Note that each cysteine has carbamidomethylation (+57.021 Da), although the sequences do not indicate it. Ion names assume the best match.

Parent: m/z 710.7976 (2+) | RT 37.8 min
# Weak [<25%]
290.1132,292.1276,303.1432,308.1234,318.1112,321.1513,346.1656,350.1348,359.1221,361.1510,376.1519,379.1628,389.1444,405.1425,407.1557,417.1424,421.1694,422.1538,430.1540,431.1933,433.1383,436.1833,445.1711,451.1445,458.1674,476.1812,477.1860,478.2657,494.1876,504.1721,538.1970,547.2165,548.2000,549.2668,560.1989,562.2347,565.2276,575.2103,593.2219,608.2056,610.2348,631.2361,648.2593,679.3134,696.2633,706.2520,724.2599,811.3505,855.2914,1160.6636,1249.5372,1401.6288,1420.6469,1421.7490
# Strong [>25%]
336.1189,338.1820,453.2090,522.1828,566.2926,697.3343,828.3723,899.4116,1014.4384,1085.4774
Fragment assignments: 1014.4384 y8, 1085.4774 y9, 697.3343 y5, 828.3723 y6, 338.1820 y2, 899.4116 y7, 336.1189 b3, 566.2926 y4, 453.2090 y3, 522.1828 b5, 407.1557 b4, 318.1112 b3-H2O, 593.2219 b6, 504.1721 b5-H2O, 724.2599 b7, 308.1234 a3, 350.1348 internal YAD, 575.2103 b6-H2O, 565.2276 a6, 494.1876 a5, 389.1444 b4-H2O, 706.2520 b7-H2O, 379.1628 a4, 421.1694 internal YADA, 436.1833 y3-NH3, 696.2633 a7, 811.3505 y6-NH3, 549.2668 y4-NH3, 292.1276 internal GYA
Ranking:
  DGYADAMMLDYR: 99%
Formula: C60H89N15O21S2
Calculated monoisotopic mass: 1419.5799 Da
Error: +0.5 ppm
Intensity explained: 84%
Protein: Branched-chain-amino-acid aminotransferase (ilvE, A0A0H3CB77)
Protein positions: 177-188
Observed mass: 1419.581 Da

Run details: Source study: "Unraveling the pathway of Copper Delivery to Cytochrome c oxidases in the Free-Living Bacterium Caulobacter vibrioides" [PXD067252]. The biological material was derived from Caulobacter vibrioides NA1000. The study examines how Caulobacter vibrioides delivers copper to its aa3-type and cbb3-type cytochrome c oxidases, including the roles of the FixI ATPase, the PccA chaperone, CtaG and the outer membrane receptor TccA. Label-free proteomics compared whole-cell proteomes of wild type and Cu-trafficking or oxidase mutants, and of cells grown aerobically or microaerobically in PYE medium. Experimental condition: strain: NA1000; material: whole cells. Digestion of the proteins employed trypsin. Instrument: timsTOF Pro.